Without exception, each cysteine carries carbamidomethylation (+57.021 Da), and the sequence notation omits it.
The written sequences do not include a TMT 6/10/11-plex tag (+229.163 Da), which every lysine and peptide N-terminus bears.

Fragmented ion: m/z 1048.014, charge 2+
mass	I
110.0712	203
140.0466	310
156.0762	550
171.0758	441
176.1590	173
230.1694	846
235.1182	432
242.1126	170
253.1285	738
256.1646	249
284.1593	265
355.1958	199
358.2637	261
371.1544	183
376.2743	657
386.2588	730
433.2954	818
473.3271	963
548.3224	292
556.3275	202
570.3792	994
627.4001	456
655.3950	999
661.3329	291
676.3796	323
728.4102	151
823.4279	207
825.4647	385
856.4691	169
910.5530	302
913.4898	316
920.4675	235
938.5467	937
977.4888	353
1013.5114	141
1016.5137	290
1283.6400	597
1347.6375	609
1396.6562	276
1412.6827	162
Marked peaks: {"156.08": "y1", "253.13": "y2", "728.41": "b4", "235.12": "y2-H2O", "110.07": "immonium H", "230.17": "tag ion"}
Call: EQLQSLM[+15.9949]DTLYSTSPH, 60%
Precursor neutral mass: 2094.013 Da

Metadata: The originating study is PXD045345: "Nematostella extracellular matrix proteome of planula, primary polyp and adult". The material is from Nematostella vectensis. Conditions of this sample: material: decellularized mesoglea (extracellular matrix). The sample was digested using trypsin. For these measurements the instrument was Q Exactive.